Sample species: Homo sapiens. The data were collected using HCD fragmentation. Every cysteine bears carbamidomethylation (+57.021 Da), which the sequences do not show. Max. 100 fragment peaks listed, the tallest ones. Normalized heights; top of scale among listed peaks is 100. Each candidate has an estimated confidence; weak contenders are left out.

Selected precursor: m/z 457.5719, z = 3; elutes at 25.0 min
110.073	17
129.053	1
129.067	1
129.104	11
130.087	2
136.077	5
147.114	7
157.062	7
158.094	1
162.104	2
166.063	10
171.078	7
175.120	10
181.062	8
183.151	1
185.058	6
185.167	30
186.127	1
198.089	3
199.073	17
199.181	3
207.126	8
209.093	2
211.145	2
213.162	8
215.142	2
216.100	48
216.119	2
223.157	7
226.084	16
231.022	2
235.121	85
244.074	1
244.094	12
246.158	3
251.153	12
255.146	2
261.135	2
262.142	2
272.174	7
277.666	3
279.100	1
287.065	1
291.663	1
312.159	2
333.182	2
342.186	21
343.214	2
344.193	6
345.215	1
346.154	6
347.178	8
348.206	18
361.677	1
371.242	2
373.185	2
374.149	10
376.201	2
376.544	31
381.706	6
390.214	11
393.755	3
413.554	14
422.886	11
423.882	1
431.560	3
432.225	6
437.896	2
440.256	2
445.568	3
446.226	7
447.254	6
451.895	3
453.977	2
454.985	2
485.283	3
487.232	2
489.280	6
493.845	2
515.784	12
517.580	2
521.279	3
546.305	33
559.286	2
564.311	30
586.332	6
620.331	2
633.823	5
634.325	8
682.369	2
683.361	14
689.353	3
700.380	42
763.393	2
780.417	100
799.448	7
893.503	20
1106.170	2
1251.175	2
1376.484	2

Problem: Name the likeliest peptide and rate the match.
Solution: NEPHLPHGVSQR
Estimated confidence: very high

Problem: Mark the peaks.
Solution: 175.120 [y1+] | 390.214 [y3+] | 489.280 [y4+] | 546.305 [y5+] | 683.361 [y6+] | 342.186 [y6++] | 780.417 [y7+] | 893.503 [y8+] | 447.254 [y8++] | 515.784 [y9++] | 344.193 [y9+++] | 564.311 [y10++] | 376.544 [y10+++] | 244.094 [b2+] | 158.094 [y1-NH3+] | 373.185 [y3-NH3+] | 333.182 [y6-H2O++] | 763.393 [y7-NH3+] | 381.706 [y7-H2O++] | 226.084 [b2-H2O+] | 216.100 [a2+] | 451.895 [precursor-NH3+++] | 183.151 [LP-CO internal] | 207.126 [PH-CO internal] | 211.145 [LP internal] | 223.157 [HL-CO internal] | 235.121 [PH internal] | 251.153 [HL internal] | 348.206 [PHL internal] | 110.073 [imm(H)]